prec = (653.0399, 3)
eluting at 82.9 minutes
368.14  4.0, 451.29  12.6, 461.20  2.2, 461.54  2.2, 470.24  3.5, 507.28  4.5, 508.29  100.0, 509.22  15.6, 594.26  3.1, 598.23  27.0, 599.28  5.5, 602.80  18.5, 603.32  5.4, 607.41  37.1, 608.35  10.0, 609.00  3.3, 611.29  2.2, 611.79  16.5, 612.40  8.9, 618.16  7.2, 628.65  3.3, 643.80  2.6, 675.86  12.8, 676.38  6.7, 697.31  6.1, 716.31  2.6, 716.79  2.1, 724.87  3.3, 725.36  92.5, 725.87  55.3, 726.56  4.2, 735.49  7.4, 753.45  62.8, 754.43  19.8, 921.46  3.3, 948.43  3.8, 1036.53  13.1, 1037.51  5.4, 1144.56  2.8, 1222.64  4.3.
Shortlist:
* [TMTpro]-TFTVPADWQVGK[TMTpro]: 98%
Modifications: a TMTpro tag on the N-terminus and a TMTpro tag on K12 | Calculated monoisotopic mass: 1956.0966 Da | Precursor mass error: +0.7 ppm | Matched intensity: 70% | Species: Streptomyces formicae | Observed mass: 1956.098 Da | Stretches of unproven order: T1-V4, P5-W8
Annotation: y1 at 451.29, y2 at 508.29, y2 isotope at 509.22, y8^2+ or b8-18^2+ at 602.80, y3 at 607.41, y3 isotope at 608.35, b8^2+ at 611.79, b9^2+ at 675.86, b10^2+ at 725.36, y4 at 735.49, b4 at 753.45, b4 isotope at 754.43, y6 or b7 at 1036.53, b8 at 1222.64

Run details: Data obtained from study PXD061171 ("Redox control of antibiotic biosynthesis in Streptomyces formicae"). In terms of species, the sample is from Streptomyces formicae. Sample conditions: material: whole-cell biomass; medium: SFM agar; time: 5 days growth. The enzyme used for digestion was trypsin. Instrument: Orbitrap Eclipse (fragmentation by CID). The fragment scans are low resolution (about ±0.5 m/z).